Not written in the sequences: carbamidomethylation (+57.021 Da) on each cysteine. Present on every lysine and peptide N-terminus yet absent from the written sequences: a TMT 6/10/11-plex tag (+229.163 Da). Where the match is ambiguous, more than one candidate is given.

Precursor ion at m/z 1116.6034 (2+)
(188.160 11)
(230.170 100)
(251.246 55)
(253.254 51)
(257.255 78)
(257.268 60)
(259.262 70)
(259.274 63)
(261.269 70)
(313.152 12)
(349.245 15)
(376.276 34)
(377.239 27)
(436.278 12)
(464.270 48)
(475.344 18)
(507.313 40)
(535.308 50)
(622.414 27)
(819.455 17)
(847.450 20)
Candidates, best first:
* FSAPSGAFGEESTIFVK	strong
Modified residues: only the fixed ones
Formula: C98[13C]8H160N20[15N]2O30
Mass error: +1.9 ppm
Matched intensity: 48%
Order taken from the database: P4-A7, F8-I14
Fragment matches: [(230.170, "cleaved tag"), (313.152, "internal-APSG"), (349.245, "a1"), (376.276, "y1"), (377.239, "b1"), (436.278, "a2"), (464.270, "b2"), (475.344, "y2"), (507.313, "a3"), (535.308, "b3"), (622.414, "y3"), (819.455, "a7"), (847.450, "b7")]

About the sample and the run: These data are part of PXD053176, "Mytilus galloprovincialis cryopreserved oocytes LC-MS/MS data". The sample was obtained from Mytilus galloprovincialis. Conditions of this sample: material: oocytes; multiplexed conditions: seawater control, DMSO 1.5 M, ethylene glycol 1.5 M, each cryoprotectant with flash freezing or monitored slow freezing; fraction: 6. The protease here was trypsin. Acquisition instrument: LTQ Orbitrap Elite.